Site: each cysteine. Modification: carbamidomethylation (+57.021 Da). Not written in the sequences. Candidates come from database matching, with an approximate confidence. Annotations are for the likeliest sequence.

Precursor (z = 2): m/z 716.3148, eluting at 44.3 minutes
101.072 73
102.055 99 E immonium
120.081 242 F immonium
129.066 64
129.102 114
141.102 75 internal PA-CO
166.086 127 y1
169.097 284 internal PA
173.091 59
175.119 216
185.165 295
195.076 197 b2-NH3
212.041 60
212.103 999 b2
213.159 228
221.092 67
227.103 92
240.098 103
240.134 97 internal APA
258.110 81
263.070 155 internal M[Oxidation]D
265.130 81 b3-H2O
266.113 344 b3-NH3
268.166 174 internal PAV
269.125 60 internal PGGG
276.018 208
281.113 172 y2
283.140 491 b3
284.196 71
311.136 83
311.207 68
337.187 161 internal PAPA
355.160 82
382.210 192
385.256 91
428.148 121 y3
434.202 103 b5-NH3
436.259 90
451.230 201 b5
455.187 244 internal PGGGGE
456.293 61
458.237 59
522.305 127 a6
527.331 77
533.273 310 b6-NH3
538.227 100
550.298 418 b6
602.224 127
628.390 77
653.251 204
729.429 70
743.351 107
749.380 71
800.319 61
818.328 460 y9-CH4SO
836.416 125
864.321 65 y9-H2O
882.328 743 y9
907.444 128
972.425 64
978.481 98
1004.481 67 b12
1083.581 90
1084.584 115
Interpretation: NPAPAVPGGGGEM[Oxidation]DF (prob. 0.99)
Mods: oxidation on M13
Calculated mass: 1430.6136 Da
Mass error: +1.0 ppm
Explained intensity: 62%
Backbone bonds with an ion: 7 of 14
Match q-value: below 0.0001
Protein: Chaperonin GroEL 4 (groEL4, Q0RB64)
Residues: 526-540
Protein's organism: Frankia alni
Observed mass: 1430.615 Da
Order not fixed by the main ion series: N1-P2, P4-A5, P7-E12

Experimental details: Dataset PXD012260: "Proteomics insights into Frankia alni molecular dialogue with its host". The sample was prepared from Frankia alni ACN14a. Sample details: strain: ACN14a. Protease for the digest: trypsin. Recorded on Q Exactive.